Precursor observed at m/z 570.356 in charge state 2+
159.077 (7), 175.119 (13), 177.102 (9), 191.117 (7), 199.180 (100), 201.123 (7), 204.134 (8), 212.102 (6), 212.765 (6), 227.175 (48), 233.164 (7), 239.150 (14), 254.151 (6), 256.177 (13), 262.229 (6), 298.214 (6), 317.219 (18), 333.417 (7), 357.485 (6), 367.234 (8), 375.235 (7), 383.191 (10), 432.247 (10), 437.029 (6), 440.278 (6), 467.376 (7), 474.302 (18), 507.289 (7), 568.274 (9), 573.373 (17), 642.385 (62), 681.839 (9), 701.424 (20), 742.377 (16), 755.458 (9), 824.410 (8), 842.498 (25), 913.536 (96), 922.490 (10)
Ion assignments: y3 317.219, y4 432.247, y6 642.385, y7 755.458, y8 842.498, y9 913.536, b2 227.175, b3 298.214, b4-H2O 367.234, a2 199.180, internal-AS 159.077, internal-SL 201.123, internal-PIDG 383.191
Leading candidate: LIASLPIDGIK
Match confidence: 99%
Mods: none; Formula: C53H94N12O15; Calculated monoisotopic mass: 1138.6962 Da; Bonds covered: 6 of 10; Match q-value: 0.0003; Organism: Aquifex aeolicus

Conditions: Source species: Aquifex aeolicus. Sample details: strain: VF5; material: cells; medium: SME mineral medium with H2/CO2 and thiosulfate; time: late exponential phase; extract: soluble fraction. Digestion protease: trypsin. The measurements used Q Exactive as the mass spectrometer and HCD for fragmentation.